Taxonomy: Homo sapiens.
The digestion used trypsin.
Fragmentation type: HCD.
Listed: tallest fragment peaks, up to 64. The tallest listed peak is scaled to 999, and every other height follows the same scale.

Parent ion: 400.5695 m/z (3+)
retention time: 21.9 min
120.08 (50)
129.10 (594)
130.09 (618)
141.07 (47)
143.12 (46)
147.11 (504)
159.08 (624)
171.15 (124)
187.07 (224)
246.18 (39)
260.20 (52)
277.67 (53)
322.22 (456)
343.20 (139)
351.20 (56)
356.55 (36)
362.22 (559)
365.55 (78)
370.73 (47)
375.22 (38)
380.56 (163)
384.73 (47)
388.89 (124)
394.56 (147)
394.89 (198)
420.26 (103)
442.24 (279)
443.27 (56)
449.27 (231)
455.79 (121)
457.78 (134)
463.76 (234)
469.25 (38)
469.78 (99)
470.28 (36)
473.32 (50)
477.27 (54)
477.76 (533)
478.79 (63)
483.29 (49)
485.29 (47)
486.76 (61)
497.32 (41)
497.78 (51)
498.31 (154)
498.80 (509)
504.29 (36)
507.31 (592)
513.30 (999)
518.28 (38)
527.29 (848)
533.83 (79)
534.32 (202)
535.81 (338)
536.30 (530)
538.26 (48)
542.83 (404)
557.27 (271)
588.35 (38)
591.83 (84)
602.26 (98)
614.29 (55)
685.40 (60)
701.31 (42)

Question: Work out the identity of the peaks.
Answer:
* 129.10 = y1-H2O
* 130.09 = y1-NH3
* 147.11 = y1
* 159.08 = a2
* 187.07 = b2
* 246.18 = y2
* 322.22 = y6^2
* 362.22 = y10^3
* 370.73 = y7-H2O^2
* 394.56 = p-H2O^3
* 394.89 = p-NH3^3
* 442.24 = b4
* 449.27 = y8-NH3^2
* 457.78 = y8^2
* 469.25 = b9-NH3^2
* 473.32 = y4
* 477.76 = b9^2
* 498.31 = y9-H2O^2
* 498.80 = y9-NH3^2
* 507.31 = y9^2
* 518.28 = b10-H2O^2
* 527.29 = b10^2
* 533.83 = y10-H2O^2
* 534.32 = y10-NH3^2
* 542.83 = y10^2
* 557.27 = b5
* 614.29 = b6

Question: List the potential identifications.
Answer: DAVRDGLRAVK, probability 0.90